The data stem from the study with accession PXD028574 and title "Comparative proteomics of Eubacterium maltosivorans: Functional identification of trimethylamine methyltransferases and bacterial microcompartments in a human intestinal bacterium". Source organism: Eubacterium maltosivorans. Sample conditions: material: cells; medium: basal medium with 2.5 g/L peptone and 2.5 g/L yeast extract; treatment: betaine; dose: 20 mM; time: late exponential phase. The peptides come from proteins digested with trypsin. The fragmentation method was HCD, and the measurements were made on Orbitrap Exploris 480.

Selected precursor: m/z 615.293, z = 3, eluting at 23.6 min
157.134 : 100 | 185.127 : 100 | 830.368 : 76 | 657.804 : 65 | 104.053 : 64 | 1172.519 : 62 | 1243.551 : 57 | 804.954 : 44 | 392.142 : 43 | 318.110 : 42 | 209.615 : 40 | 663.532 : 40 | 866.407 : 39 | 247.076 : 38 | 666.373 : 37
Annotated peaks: {"1172.519": "y10", "1243.551": "y11", "657.804": "y12++", "830.368": "y15++", "185.127": "b2", "157.134": "a2", "318.110": "AMD internal", "104.053": "immonium M"}
Peptide: LAMDVAASEMYNKESGK - 90%
Share of listed intensity explained: 67% | Bond coverage: 4 of 16 | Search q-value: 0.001 | From protein: Enolase (eno, A0A4P9C965) | Species: Eubacterium maltosivorans | Neutral mass: 1842.857 Da